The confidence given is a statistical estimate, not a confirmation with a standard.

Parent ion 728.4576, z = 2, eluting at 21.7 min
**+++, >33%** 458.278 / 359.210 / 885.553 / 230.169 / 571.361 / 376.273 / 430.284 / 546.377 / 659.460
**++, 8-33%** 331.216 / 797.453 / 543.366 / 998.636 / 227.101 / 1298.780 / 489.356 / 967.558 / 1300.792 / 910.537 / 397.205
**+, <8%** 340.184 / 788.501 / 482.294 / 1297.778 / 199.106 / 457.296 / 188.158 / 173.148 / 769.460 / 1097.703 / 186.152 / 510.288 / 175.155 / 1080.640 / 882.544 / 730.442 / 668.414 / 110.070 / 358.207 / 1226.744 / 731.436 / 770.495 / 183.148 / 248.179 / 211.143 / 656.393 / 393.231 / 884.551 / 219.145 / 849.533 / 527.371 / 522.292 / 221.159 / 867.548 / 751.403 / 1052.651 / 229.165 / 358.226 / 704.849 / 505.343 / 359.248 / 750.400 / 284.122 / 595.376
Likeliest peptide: (tmt)-EVLPELGIK(tmt) (almost certain, 99%)
Precursor mass error: -7.4 ppm; Bonds covered: 8 of 8; Residues the ladder does not order: none
Fragment annotation:
int LP-CO: 183.15
int PE-CO: 199.11
int LP: 211.14
int PE: 227.10
intact tag: 230.17
a1: 331.22
int LPE: 340.18
b1: 359.21
y1-NH3: 359.25
y1: 376.27
int PELG: 397.21
a2: 430.28
b2: 458.28
y2: 489.36
int PELGI: 510.29
a3: 543.37
y3: 546.38
b3: 571.36
y4: 659.46
b4: 668.41
a5: 769.46
y5-H2O: 770.50
y5: 788.50
b5: 797.45
y6-H2O: 867.55
a6: 882.54
y6: 885.55
b6: 910.54
b7: 967.56
y7: 998.64
a8: 1052.65
b8: 1080.64
y8: 1097.70

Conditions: The peptides result from digestion with trypsin. The spectra were recorded with HCD fragmentation.